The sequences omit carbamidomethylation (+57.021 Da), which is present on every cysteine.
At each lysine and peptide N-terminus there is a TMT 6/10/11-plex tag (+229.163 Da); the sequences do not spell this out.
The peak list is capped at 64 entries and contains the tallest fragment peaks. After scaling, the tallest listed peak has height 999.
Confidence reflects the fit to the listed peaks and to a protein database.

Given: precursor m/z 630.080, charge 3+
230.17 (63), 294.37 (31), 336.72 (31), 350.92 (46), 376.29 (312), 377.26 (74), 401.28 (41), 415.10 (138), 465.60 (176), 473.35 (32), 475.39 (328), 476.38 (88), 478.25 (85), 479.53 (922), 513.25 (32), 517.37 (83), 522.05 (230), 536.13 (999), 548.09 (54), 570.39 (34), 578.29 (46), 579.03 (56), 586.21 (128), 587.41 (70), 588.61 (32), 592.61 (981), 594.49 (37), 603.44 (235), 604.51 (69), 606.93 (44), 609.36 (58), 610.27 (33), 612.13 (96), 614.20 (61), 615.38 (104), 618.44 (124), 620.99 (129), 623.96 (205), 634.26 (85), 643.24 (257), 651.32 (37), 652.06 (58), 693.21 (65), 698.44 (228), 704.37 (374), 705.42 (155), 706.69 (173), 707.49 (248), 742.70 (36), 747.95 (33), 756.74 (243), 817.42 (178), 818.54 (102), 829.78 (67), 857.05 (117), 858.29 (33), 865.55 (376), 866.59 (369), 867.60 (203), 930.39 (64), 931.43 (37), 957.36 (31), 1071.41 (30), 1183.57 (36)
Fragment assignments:
376.29  y1 +K
475.39  y2 +V
603.44  y3 +Q
704.37  y4 +T
817.42  y5 +L
594.49  y8++ +QEI
294.37  b1++ +K
350.92  b2++ +I
415.10  b3++ +Q
479.53  b4++ +E
536.13  b5++ +I
592.61  b6++ +L
643.24  b7++ +T
756.74  b9++ +QV
698.44  b8-NH3++ or b8-H2O++
623.96  p-H2O+++
377.26  y1 M+1
476.38  y2 M+1
604.51  y3 M+1
705.42  y4 M+1
818.54  y5 M+1
Candidate: KIQEILTQVK via the M+1 peak (prob. 0.90); KIEFVLNLPK (prob. 0.05)
Different peptides fit this precursor.
Formula: C78[13C]12H158N17[15N]3O22
Bond coverage: 9 of 9
Neutral mass: 1887.218 Da (M+1 peak)
Residues whose order the peaks leave open: none

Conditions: Species sampled: Homo sapiens. Sample details: run type: fraction series; material: hiPSC-derived pancreatic endocrine cells and adult pancreatic islets (mixed in TMT pool); extract: basic pH reversed-phase peptide fraction. Proteins were subjected to digestion with trypsin. The instrument in this experiment was Orbitrap Fusion; ions were fragmented by CID. The fragment scans are low resolution (about ±0.5 m/z).